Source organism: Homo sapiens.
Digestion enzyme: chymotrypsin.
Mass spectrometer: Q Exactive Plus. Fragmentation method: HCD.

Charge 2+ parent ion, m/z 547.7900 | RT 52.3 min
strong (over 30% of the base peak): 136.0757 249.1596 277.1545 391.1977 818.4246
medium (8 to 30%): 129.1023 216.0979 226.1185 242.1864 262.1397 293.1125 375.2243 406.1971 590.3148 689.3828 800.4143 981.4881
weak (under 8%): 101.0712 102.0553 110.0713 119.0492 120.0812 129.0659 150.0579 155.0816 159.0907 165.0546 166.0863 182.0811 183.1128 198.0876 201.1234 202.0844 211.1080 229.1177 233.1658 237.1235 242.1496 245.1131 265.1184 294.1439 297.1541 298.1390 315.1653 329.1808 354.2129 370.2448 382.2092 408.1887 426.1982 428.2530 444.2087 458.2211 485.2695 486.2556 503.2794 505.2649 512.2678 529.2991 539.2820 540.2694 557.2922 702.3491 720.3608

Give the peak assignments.
y(2) = 262.1397, y(3) = 375.2243, y(4) = 503.2794, y(5) = 590.3148, y(6) = 689.3828, y(7) = 818.4246, y(8) = 981.4881, b(2) = 277.1545, b(3) = 406.1971, b(4) = 505.2649, b(6) = 720.3608, y(2)-NH3 = 245.1131, y(4)-H2O = 485.2695, y(4)-NH3 = 486.2556, y(7)-H2O = 800.4143, b(6)-H2O = 702.3491, a(2) = 249.1596, prec-NH3²⁺ = 539.2820, int SQ-H2O = 198.0876, int EV-CO = 201.1234, int EV-H2O = 211.1080, int SQ = 216.0979, int EV = 229.1177, int QL = 242.1496, int LK = 242.1864, int YE-CO = 265.1184, int YE = 293.1125, int VSQ-H2O = 297.1541, int VSQ = 315.1653, int SQL = 329.1808, int QLK = 370.2448, int VSQL = 428.2530, int EVSQ = 444.2087, Imm-Q = 101.0712, Imm-E = 102.0553, Imm-Y = 136.0757

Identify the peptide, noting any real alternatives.
LYEVSQLKD (confidence 0.99)

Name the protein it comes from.
Cytosolic non-specific dipeptidase (CNDP2, Q96KP4), residues 467 to 475.

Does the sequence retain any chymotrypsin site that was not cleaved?
3 in total, after L1, Y2 and L7.

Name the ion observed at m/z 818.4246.
Identity of m/z 818.4246: y(7) - the last 7 residues (EVSQLKD), charge 1+.